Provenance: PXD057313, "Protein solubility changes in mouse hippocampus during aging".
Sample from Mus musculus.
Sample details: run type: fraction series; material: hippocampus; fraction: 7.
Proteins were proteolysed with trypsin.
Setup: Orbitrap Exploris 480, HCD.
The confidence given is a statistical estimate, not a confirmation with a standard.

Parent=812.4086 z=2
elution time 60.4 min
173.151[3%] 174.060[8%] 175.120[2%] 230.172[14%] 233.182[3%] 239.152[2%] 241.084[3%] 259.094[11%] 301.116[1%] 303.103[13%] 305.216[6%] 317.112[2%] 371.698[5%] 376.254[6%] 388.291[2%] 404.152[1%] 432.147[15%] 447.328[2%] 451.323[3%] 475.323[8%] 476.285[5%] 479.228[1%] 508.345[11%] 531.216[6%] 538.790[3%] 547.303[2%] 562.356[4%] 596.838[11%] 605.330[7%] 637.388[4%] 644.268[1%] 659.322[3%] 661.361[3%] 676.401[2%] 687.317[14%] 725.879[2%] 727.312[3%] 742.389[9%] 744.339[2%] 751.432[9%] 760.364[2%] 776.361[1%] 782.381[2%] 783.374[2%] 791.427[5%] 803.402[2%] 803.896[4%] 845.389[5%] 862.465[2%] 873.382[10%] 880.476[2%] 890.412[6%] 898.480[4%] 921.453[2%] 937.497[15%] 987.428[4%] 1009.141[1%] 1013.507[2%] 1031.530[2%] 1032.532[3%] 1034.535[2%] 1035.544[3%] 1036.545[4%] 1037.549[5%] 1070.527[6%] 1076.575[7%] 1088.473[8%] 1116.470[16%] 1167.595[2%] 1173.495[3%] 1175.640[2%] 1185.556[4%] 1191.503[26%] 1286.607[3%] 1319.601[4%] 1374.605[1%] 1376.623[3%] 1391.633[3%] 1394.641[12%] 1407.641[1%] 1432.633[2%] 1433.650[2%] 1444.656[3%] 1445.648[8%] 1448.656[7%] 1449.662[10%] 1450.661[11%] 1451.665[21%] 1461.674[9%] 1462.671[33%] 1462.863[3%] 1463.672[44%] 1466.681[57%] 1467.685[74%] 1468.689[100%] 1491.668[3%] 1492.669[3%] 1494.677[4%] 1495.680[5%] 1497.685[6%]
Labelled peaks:
1116.470	b9
432.147	b3
937.497	y6
687.317	b5
303.103	b2
596.838	y8++
508.345	y2
873.382	b7
751.432	y4
174.060	b1
1088.473	a9
1076.575	y7-NH3
531.216	b4
305.216	intact tag
845.389	a7
803.896	prec-NH3++
987.428	b8
637.388	y3
451.323	y1
659.322	a5
661.361	y9++
1173.495	b10
727.312	b6-NH3
538.790	y7-NH3++
547.303	y7++
803.402	prec-H2O++
1175.640	y8-NH3
744.339	b6
862.465	y5-H2O
880.476	y5
725.879	y10++
404.152	a3
301.116	int(GEN)
Call: [Acetyl]-MEEVRGENEGK[TMTpro] (almost certain, 99%)
Modifications: acetylation on the N-terminus and a TMTpro tag on K11
Molecular formula: C60[13C]7H111N17[15N]2O25S
Error: +8.1 ppm
Share of listed intensity explained: 25%
Neutral mass: 1622.803 Da